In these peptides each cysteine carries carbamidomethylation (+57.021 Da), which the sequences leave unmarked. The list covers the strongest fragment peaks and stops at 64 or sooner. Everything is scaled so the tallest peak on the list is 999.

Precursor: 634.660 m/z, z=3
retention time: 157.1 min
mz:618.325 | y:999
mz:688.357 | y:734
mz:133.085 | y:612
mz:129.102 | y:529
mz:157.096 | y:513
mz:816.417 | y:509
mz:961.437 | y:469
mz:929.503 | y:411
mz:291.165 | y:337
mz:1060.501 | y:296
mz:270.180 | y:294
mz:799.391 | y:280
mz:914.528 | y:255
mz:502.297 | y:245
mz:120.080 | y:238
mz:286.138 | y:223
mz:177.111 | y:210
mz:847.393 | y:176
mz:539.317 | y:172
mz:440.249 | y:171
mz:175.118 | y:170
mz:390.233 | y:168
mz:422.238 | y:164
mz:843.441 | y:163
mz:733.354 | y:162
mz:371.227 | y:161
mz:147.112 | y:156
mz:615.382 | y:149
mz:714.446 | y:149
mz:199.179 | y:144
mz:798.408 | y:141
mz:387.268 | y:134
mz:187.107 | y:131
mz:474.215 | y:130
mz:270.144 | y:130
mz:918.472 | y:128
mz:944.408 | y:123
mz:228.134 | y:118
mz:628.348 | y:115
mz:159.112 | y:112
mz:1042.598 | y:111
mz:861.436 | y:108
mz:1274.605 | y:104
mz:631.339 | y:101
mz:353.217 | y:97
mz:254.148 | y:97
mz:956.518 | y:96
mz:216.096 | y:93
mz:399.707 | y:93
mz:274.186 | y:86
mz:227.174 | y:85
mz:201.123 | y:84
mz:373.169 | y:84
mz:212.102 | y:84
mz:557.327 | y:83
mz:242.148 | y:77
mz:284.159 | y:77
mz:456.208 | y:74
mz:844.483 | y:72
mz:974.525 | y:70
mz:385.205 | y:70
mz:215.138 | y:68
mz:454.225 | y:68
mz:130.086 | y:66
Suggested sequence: [Carbamyl]-LITSVADVVNNDPMVGSK (confidence 0.90)
Elemental formula: C80H136N22O29S | Explained intensity: 45% | Backbone bonds with an ion: 13 of 17 | Organism: Homo sapiens
Ions assigned: y_1 +K at 147.112, y_3 +GS at 291.165, y_4 +V at 390.233, y_6 +PM at 618.325, y_7 +D at 733.354, y_8 +N at 847.393, y_9 +N at 961.437, y_10 +V at 1060.501, y_12 +DV at 1274.605, b_1 +[Carbamyl]-L at 157.096, b_2 +I at 270.180, b_3 +T at 371.227, b_5 +SV at 557.327, y_1-NH3 at 130.086, y_4-NH3(2+) at 187.107, y_9-NH3 at 944.408, b_3-H2O at 353.217, b_4-H2O at 440.249, b_5-H2O at 539.317, a_1 at 129.102, int IT at 215.138, int VAD at 286.138, int SVAD at 373.169, int VADV at 385.205

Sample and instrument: The biological material was derived from Homo sapiens. Recorded for this sample: run type: fraction series; strain: HEK293; material: cells; dose: 1 mg peptide; fraction: 01. Proteins were proteolysed with trypsin. Note that fragmentation was by HCD.